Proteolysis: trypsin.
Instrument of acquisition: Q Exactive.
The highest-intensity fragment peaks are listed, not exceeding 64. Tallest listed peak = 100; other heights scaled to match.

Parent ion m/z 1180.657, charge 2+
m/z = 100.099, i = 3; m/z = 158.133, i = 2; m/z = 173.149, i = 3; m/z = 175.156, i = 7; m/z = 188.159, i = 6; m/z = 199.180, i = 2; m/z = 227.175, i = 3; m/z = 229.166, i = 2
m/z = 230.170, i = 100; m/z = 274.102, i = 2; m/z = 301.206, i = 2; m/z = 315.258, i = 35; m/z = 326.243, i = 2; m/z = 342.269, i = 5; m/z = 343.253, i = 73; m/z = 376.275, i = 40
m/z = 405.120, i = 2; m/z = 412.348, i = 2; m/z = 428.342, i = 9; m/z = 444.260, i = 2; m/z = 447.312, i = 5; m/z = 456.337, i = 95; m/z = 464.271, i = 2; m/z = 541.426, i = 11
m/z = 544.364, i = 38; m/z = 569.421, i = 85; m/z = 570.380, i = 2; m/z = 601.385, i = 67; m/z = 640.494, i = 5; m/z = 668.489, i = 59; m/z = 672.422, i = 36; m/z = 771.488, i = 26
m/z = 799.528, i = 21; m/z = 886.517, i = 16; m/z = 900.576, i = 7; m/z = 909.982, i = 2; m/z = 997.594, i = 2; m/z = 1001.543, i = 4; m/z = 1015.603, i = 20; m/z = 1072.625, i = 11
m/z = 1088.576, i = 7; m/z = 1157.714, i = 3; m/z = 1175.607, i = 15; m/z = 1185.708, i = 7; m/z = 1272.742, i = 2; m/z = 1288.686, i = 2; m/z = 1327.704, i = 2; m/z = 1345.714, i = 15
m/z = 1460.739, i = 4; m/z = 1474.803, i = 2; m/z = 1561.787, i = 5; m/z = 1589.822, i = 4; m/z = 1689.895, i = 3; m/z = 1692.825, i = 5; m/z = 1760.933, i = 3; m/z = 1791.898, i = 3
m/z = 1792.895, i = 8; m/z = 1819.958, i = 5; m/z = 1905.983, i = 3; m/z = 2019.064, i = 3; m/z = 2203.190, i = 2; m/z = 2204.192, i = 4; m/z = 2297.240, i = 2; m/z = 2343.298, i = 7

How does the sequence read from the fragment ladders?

The 2+ precursor ion, m/z 1180.657, has neutral mass 2359.299 Da.

We read the y series from the C-terminus, starting from water plus a proton (19.018):
y1 376.275: +357.257 = K(+229.16)
y2 447.312: +71.037 = A
y3 544.364: +97.052 = P
y4 601.385: +57.021 = G
y5 672.422: +71.037 = A
y6 771.488: +99.066 = V
y7 886.517: +115.029 = D
y8 1001.543: +115.026 = D
y9 1088.576: +87.033 = S
y10 1175.607: +87.031 = S
y11 1288.686: +113.079 = L/I
y12 1345.714: +57.028 = G
y13 1460.739: +115.025 = D
y14 1561.787: +101.048 = T
y15 1692.825: +131.038 = M
y16 1791.898: +99.073 = V
From the last y ion to the intact peptide (MH+): 568.41 = an open gap

b ions: N-terminus first, starting mass one proton (1.007):
b1 343.253: +342.246 = L/I with the terminal +229.16
b2 456.337: +113.084 = L/I
b3 569.421: +113.084 = L/I
b4 668.489: +99.068 = V
b5 799.528: +131.039 = M
b6 900.576: +101.048 = T
b7 1015.603: +115.027 = D
b8 1072.625: +57.022 = G
b9 1185.708: +113.083 = L/I
b10 1272.742: +87.034 = S
b12 1474.803: +202.061 = a gap (could be A + M, or D + S, in either order)
b13 1589.822: +115.019 = D

We match the spectrum to [TMT6plex]-ILIVMTDGISSDDVAGPAK[TMT6plex], calculated mass 2359.307 Da. The masses do not tell L from I, so that choice is not read from the ladders.

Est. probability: 99%
Fragment ions: tag ion (230.170); b2 (456.337); b3 (569.421); b1 (343.253); y4 (601.385); b4 (668.489); y1 (376.275); y3 (544.364); y5 (672.422); a1 (315.258); y6 (771.488); b5 (799.528); b7 (1015.603); y7 (886.517); y12 (1345.714); y10 (1175.607); b8 (1072.625); a3 (541.426); a2 (428.342); b6 (900.576); y9 (1088.576); b9 (1185.708); y14 (1561.787); y15 (1692.825); y2 (447.312); a4 (640.494); y13 (1460.739); b13 (1589.822); y8 (1001.543); y16 (1791.898); int. LI (227.175); a9 (1157.714); int. LIV (326.243); b10 (1272.742); b12 (1474.803); int. TDG (274.102); b7-H2O (997.594); int. LI-CO (199.180); y11 (1288.686); y12-H2O (1327.704)